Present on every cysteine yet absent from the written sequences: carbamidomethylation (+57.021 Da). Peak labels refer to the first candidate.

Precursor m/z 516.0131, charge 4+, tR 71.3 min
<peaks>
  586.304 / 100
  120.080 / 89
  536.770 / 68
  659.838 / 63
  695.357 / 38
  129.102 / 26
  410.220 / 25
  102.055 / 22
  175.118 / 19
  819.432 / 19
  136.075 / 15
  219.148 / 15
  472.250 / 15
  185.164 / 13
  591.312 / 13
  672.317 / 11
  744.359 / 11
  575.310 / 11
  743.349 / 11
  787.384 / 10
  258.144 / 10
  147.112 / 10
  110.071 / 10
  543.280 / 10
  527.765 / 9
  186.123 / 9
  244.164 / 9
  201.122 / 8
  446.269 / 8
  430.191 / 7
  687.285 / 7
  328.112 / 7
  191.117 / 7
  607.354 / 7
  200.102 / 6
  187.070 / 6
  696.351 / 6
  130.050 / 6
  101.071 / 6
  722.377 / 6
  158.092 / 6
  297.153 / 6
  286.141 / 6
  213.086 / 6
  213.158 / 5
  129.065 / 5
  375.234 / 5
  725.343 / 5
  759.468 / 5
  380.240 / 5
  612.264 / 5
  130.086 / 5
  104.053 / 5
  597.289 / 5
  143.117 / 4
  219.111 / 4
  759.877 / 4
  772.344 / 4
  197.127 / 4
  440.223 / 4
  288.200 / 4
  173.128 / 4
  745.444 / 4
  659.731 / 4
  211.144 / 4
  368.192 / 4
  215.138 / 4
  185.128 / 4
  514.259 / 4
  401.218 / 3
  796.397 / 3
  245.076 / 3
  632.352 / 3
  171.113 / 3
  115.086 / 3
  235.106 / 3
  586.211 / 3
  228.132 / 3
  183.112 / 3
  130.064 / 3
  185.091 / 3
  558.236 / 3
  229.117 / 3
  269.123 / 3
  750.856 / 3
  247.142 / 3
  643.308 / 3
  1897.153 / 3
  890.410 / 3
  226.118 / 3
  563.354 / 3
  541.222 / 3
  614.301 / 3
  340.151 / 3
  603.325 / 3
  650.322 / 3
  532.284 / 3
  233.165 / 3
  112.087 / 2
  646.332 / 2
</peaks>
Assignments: 175.118 y1+ +R; 288.200 y2+ +I; 375.234 y3+ +S; 446.269 y4+ +A; 575.310 y5+ +E; 787.384 y7+ +PD; 472.250 y8++ +R; 536.770 y9++ +E; 586.304 y10++ +V; 659.838 y11++ +F; 440.223 y11+++; 695.357 y12++ +A; 759.877 y13++ +E; 186.123 b2+ +GK; 430.191 b4+ +ED; 543.280 b5+ +L; 672.317 b6+ +E; 743.349 b7+ +A; 158.092 y1-NH3+; 527.765 y9-H2O++; 297.153 b3-H2O+; 725.343 b7-H2O+; 173.128 SI-CO internal; 183.112 SI-H2O internal; 185.091 PD-CO internal; 191.117 AF-CO internal; 201.122 SI internal; 213.086 PD internal; 219.111 AF internal; 219.148 FV-CO internal; 229.117 DL internal; 245.076 ED internal; 247.142 FV internal; 258.144 KE internal; 532.284 FVER internal; 102.055 imm(E); 112.087 imm(R-NH3); 120.080 imm(F)
Likeliest peptide: GKEDLEAFVERPDEASIR (99%)
Formula: C88H141N25O32; Share of listed intensity explained: 63%; Bonds covered: 14 of 17

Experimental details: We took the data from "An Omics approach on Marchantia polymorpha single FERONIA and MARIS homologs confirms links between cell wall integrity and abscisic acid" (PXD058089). Source organism: Marchantia polymorpha. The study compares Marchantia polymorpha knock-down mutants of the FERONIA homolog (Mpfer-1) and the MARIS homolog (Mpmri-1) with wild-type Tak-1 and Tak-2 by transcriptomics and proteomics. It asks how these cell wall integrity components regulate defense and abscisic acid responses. Sample details: run type: fraction series; material: thallus with rhizoids; pooled conditions: Tak-1, Tak-2, Mpfer-1, Mpmri-1; extract: strong cation exchange fractionation; fraction: SCX fraction 8. Digestion was done with trypsin. Which instrument and fragmentation? Q Exactive Plus and HCD.